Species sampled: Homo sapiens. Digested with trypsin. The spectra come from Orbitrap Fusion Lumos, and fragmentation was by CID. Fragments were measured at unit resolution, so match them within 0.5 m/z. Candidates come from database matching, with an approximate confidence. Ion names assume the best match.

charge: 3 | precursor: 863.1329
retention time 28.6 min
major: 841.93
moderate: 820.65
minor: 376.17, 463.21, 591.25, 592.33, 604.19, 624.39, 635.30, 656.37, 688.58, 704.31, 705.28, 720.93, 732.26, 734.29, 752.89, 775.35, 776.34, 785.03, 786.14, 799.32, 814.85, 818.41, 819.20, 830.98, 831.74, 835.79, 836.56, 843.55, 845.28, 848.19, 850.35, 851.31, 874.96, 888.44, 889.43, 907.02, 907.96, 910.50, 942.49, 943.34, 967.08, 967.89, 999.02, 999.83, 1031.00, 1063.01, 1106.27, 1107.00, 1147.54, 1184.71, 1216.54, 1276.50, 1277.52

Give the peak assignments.
mz,ion
463.21,y(2) +SK(tmt)
591.25,y(3) +Q
704.31,y(4) +I
775.35,y(5) +A
888.44,y(6) +L
1147.54,y(8) +QM
1276.50,y(9) +E
656.37,b(7)++
785.03,b(9)++ +EQ
850.35,b(10)++ +M
907.02,b(11)++ +L
942.49,b(12)++ +A
999.02,b(13)++ +I
592.33,y(3) 13C
705.28,y(4) 13C
776.34,y(5) 13C
889.43,y(6) 13C
1277.52,y(9) 13C

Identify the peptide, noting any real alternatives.
(tmt)-M(ox)SM(ox)K(tmt)EVDEQMLAIQSK(tmt) 98%